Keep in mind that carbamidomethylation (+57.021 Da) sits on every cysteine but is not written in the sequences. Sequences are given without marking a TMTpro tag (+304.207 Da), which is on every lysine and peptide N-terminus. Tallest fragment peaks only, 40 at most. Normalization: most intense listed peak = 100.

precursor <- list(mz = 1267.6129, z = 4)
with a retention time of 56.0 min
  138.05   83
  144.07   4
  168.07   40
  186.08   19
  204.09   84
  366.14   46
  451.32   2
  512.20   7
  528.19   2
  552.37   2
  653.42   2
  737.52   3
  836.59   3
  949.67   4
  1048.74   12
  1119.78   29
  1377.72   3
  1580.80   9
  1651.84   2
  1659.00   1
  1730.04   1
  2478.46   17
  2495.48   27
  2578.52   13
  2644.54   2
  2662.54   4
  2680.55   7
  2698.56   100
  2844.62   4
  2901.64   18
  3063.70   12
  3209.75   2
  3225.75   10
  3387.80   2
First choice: none found

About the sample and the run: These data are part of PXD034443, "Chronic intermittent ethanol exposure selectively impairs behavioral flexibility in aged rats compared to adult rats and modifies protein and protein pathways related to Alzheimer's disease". The specimen is from Rattus norvegicus. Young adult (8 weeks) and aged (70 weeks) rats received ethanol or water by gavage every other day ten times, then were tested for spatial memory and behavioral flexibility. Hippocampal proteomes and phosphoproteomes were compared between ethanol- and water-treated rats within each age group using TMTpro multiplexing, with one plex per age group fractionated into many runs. Recorded for this sample: material: hippocampus; time: young adult (8 weeks old at start); tmt mix: ethanol gavage and water gavage rats; fraction: 9. Proteins were cut into peptides with trypsin. The measurements were made on Q Exactive HF.